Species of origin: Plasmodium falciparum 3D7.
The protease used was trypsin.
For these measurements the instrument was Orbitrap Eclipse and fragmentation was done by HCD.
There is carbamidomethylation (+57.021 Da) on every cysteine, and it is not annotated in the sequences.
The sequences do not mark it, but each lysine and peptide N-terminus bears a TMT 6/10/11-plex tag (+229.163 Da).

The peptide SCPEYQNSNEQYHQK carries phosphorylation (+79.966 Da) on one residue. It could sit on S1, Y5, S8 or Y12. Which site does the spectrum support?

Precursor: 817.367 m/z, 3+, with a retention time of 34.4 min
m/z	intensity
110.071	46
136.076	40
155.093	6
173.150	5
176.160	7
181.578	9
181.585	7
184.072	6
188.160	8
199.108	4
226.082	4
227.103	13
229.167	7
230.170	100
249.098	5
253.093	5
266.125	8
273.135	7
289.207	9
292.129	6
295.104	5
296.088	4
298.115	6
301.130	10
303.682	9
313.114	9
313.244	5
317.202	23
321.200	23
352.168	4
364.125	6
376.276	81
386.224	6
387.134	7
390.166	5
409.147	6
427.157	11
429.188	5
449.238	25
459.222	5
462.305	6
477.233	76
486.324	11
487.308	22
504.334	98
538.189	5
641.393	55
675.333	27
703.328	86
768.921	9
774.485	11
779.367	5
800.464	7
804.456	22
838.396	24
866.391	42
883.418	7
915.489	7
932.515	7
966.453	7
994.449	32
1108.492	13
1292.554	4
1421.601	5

The position is S8, as in SCPEYQNS[+79.9663]NEQYHQK. For b5+ at 866.391, b6+ at 994.449 and b7+ at 1108.492, S8 gives a match and placement on Y5 gives none. S8 fits y4+ at 804.456 and y5+ at 932.515; the alternative, Y12, fails to. Take b2+ at 477.233, b4+ at 703.328 and b5+ at 866.391: this evidence fits S8 and not S1.

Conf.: secure
Peak identities:
230.170 tag ion
504.334 y2+
703.328 b4+
376.276 y1+
477.233 b2+
641.393 y3+
110.071 immonium H
866.391 b5+
136.076 immonium Y
994.449 b6+
675.333 a4+
449.238 a2+
838.396 a5+
317.202 b1+
321.200 y3++
804.456 y4+
487.308 y2-NH3+
1108.492 b7+
227.103 internal PE
486.324 y2-H2O+
301.130 internal YH
289.207 a1+
266.125 internal HQ
387.134 internal CPE
966.453 a6+
915.489 y5-NH3+
932.515 y5+
273.135 internal YH-CO
292.129 internal YQ
459.222 b2-H2O+
390.166 internal PEY
429.188 internal QYH
199.108 internal PE-CO